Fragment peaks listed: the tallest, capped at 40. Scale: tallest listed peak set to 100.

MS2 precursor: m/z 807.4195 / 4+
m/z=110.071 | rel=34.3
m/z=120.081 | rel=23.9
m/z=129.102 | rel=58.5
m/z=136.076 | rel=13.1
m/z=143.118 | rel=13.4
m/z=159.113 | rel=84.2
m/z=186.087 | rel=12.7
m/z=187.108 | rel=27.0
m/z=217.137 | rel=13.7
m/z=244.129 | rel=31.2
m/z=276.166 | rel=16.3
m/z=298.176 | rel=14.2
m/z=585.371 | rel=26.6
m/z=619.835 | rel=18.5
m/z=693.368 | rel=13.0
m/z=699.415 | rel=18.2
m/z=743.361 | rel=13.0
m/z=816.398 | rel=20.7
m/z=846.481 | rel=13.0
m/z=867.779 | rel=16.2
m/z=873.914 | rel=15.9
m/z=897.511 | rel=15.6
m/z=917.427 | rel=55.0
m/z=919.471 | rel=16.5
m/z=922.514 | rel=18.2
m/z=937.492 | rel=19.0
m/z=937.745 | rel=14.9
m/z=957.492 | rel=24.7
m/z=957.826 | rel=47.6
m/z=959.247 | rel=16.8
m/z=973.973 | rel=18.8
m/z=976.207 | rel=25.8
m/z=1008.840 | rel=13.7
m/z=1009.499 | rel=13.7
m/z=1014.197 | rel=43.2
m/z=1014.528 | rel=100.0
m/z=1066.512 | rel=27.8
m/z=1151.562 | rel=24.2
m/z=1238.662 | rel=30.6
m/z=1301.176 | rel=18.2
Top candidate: SVGLNGVGIKAVNALSDFFEIQAYRDGETR (confidence 90%)
Modifications: none; Error: +2.2 ppm; Matched intensity: 62%; Bond coverage: 12 of 29; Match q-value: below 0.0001; Stretches of unproven order: S1-V2, G6-K10, A11-V12, F18-E28, T29-R30
Peaks accounted for: imm. F = 120.081 | imm. Y = 136.076 | a2 = 159.113 | int. NA = 186.087 | b2 = 187.108 | b3 = 244.129 | y2 = 276.166 | y13^2 = 816.398 | y14^2 = 873.914 | y15^2 = 917.427 | y25^3 = 919.471 | y26^3 = 957.492 | y26^3 M+1 = 957.826 | y16^2 = 973.973 | y17^2 = 1009.499 | y28^3 = 1014.197 | y28^3 M+1 = 1014.528 | y18^2 = 1066.512 | y20^2 = 1151.562 | b24-H2O^2 = 1238.662

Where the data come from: The biological material was derived from Akkermansia muciniphila ATCC BAA-835. The protein sample was treated with trypsin for digestion. MS2 spectra: HCD, acquired on Orbitrap Exploris 480.